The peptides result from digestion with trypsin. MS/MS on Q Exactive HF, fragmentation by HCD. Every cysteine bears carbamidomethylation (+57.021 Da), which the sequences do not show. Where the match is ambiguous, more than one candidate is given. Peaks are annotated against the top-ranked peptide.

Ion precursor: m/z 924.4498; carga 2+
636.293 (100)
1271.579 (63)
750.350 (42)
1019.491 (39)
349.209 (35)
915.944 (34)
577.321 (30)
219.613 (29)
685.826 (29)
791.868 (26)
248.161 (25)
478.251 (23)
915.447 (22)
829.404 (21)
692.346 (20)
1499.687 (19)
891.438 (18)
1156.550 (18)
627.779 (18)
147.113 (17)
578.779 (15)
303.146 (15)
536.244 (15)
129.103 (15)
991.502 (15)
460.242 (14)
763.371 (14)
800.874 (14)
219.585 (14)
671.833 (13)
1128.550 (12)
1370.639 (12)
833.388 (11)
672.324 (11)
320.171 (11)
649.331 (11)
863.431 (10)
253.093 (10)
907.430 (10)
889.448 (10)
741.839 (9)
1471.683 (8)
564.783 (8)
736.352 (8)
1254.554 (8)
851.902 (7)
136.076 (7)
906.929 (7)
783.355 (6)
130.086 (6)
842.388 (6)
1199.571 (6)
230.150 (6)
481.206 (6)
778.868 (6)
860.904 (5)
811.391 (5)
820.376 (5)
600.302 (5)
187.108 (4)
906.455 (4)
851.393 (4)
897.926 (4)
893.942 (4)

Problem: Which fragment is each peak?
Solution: 147.11 y_1 | 248.16 y_2 | 349.21 y_3 | 478.25 y_4 | 577.32 y_5 | 692.35 y_6 | 829.40 y_7 | 1199.57 y_10 | 320.17 b_2 | 536.24 b_4 | 649.33 b_5 | 763.37 b_6 | 891.44 b_7 | 1019.49 b_8 | 1156.55 b_9 | 578.78 b_9^2+ | 1271.58 b_10 | 636.29 b_10^2+ | 1370.64 b_11 | 685.83 b_11^2+ | 1499.69 b_12 | 750.35 b_12^2+ | 800.87 b_13^2+ | 851.39 b_14^2+ | 129.10 y_1-18 | 130.09 y_1-17 | 230.15 y_2-18 | 460.24 y_4-18 | 811.39 y_7-18 | 303.15 b_2-17 | 1254.55 b_10-17 | 627.78 b_10-17^2+ | 741.84 b_12-17^2+ | 791.87 b_13-18^2+ | 842.39 b_14-18^2+ | 991.50 a_8 | 1128.55 a_9 | 915.45 prec-18^2+ | 915.94 prec-17^2+ | 253.09 internal HD | 481.21 internal HDVE | 136.08 immonium Y | 851.90 b_14^2+ iso1

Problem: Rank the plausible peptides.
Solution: YRSELNQQHDVETTK
Conf.: very strong, 99%
Close rivals: none

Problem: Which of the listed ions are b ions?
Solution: b2, b4, b5, b6, b7, b8, b9, b10, b11, b12, b13 and b14.

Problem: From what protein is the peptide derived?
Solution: 40S ribosomal protein S6 (PF3D7_1342000, Q8IDR9), residues 215 to 229.

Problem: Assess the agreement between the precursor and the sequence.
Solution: The calculated m/z comes out at 924.4478, for an error of +2.2 ppm.